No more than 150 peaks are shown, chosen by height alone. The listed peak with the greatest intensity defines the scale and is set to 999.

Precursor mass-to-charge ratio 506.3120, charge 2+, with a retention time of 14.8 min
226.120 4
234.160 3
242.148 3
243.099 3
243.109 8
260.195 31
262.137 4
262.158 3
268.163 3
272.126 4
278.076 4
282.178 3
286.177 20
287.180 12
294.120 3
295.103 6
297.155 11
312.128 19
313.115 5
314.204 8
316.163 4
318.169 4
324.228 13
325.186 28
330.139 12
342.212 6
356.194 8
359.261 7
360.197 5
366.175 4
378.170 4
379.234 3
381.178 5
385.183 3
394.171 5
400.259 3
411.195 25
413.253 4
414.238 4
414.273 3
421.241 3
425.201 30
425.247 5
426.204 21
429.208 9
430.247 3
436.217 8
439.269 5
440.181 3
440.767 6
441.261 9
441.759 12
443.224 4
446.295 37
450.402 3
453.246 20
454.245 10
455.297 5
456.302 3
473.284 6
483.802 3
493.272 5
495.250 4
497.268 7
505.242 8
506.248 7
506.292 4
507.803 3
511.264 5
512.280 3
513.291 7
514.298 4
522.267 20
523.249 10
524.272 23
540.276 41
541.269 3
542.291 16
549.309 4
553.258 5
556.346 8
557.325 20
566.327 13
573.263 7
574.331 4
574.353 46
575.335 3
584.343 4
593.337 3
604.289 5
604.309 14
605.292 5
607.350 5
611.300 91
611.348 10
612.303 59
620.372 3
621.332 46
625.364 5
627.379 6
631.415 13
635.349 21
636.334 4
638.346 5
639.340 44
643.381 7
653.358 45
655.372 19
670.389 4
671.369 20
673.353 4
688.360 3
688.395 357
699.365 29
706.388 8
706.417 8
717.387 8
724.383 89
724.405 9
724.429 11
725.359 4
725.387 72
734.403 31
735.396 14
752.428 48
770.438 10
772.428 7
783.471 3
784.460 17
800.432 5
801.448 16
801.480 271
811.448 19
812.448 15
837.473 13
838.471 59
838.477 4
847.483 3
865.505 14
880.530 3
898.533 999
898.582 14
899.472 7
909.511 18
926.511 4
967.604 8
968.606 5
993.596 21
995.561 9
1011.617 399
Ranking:
#1 LPINQSVLK - 99%
Theoretical neutral mass: 1010.6124 Da; Mass error: -2.9 ppm; Intensity explained: 68%; Backbone bonds with an ion: 8 of 8; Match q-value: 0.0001; From protein: Serine/threonine-protein kinase TOR1 (TOR1, P35169); Protein positions: 1211-1219; Taxon: Saccharomyces cerevisiae; Measured neutral mass: 1010.609 Da; Order not fixed by the main ion series: none
Peak annotations:
243.109: NQ internal
260.195: y2+
312.128: NQS-H2O internal
324.228: b3+
325.186: PIN internal
330.139: NQS internal
356.194: INQ internal
359.261: y3+
421.241: b4-NH3+
429.208: NQSV internal
440.767: y8-H2O++
441.261: y8-NH3++
443.224: INQS internal
446.295: y4+
453.246: PINQ internal
540.276: PINQS internal
556.346: y5-H2O+
557.325: y5-NH3+
566.327: b5+
574.353: y5+
625.364: a6+
635.349: b6-H2O+
636.334: b6-NH3+
639.340: PINQSV internal
653.358: b6+
670.389: y6-H2O+
671.369: y6-NH3+
688.395: y6+
724.429: a7+
735.396: b7-NH3+
752.428: b7+
783.471: y7-H2O+
784.460: y7-NH3+
801.480: y7+
865.505: b8+
898.533: y8+
1011.617: prec+

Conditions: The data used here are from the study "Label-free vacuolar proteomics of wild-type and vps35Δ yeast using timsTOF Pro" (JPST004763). Sampled organism(s): Saccharomyces cerevisiae. Experimental condition: strain: BY4741; material: isolated vacuoles; genotype: vps35 deletion; time: stationary phase. Digestion of the proteins employed trypsin. Instrument for these spectra: timsTOF Pro.